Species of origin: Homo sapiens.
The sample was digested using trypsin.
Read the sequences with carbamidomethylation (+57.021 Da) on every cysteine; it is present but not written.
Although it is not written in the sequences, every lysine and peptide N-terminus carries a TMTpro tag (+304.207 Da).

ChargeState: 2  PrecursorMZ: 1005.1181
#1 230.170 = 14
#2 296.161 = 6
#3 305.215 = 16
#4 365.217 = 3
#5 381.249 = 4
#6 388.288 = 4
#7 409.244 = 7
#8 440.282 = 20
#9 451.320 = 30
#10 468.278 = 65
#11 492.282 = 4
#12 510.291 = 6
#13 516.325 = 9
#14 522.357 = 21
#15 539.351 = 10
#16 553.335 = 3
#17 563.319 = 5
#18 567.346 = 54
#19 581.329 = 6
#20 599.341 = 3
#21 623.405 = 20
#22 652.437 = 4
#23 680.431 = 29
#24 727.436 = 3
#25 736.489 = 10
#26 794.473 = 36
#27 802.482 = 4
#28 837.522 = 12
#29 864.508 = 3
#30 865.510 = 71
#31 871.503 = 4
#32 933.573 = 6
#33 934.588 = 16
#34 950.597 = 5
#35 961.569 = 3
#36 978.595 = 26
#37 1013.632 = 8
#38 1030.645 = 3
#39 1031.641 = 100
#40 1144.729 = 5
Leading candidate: YVINAIPPTLTAK - secure, 99%
Modified residues: only the fixed ones | Elemental formula: C82[13C]14H159N17[15N]4O24 | Monoisotopic mass: 2008.2218 Da | Explained intensity: 89% | Backbone bonds with an ion: 11 of 12 | Species: Homo sapiens | Precursor neutral mass: 2008.222 Da
Peaks accounted for: y7+ at 1031.641; b5+ at 865.510; b1+ at 468.278; b2+ at 567.346; b4+ at 794.473; y1+ at 451.320; b3+ at 680.431; b6+ at 978.595; y2+ at 522.357; a1+ at 440.282; y3+ at 623.405; cleaved tag at 305.215; y6+ at 934.588; a2+ at 539.351; y4+ at 736.489; y7++ at 516.325; y7-H2O+ at 1013.632; int. IPPT at 409.244; int. PPT at 296.161; int. PPTLT at 510.291; int. PPTLTA at 581.329; y8+ at 1144.729; a6+ at 950.597; a3+ at 652.437; b6-NH3+ at 961.569